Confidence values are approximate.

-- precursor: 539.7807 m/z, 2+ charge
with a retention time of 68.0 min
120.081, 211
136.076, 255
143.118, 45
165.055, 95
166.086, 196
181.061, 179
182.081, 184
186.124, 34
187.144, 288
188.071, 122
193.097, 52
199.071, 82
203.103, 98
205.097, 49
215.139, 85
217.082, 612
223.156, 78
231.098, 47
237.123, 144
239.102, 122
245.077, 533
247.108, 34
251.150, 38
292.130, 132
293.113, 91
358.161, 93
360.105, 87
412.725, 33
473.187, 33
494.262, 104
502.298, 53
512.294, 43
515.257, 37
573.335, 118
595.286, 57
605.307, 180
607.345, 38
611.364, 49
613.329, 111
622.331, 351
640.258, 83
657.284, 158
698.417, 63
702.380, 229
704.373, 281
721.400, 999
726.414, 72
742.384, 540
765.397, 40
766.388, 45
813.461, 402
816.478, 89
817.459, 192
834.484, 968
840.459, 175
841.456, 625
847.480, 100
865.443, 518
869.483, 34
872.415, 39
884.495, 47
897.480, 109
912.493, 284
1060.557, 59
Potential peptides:
1. DEIVRINGY (prob. 99%)
Modified residues: none | Chemical formula: C47H75N13O16 | Matched intensity: 47% | Bonds covered: 7 of 8 | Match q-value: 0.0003 | Protein: Harmonin (USH1C, Q9Y6N9) | Residues: 132-140 | Protein's organism: Homo sapiens | Neutral mass: 1077.547 Da
Fragment ions:
136.076 → immonium Y
182.081 → y1
217.082 → a2
239.102 → y2
245.077 → b2
358.161 → b3
605.307 → y5-NH3
613.329 → b5
622.331 → y5
698.417 → a6
704.373 → y6-NH3
721.400 → y6
726.414 → b6
817.459 → y7-NH3
834.484 → y7
840.459 → b7
869.483 → a8
897.480 → b8
Likely interfering peptide: TEQRLNVAF (2+), giving y1 166.086, b2 231.098, y2 237.123, b4 515.257, b6 742.384, b7 841.456, y7 847.480, b8 912.493

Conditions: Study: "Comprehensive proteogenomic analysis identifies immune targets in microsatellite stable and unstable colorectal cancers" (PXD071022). Source organism: Homo sapiens. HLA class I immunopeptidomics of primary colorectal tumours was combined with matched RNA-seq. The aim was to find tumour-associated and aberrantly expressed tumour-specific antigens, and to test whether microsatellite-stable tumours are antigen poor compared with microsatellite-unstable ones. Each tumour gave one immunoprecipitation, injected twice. Sample details: material: primary tumor tissue (large intestine); clinical group: colorectal adenocarcinoma; extract: HLA class I peptides (W6/32 immunoprecipitation). Keep in mind that nobody digested this sample with a protease before measuring it. Instrument used: Orbitrap Ascend.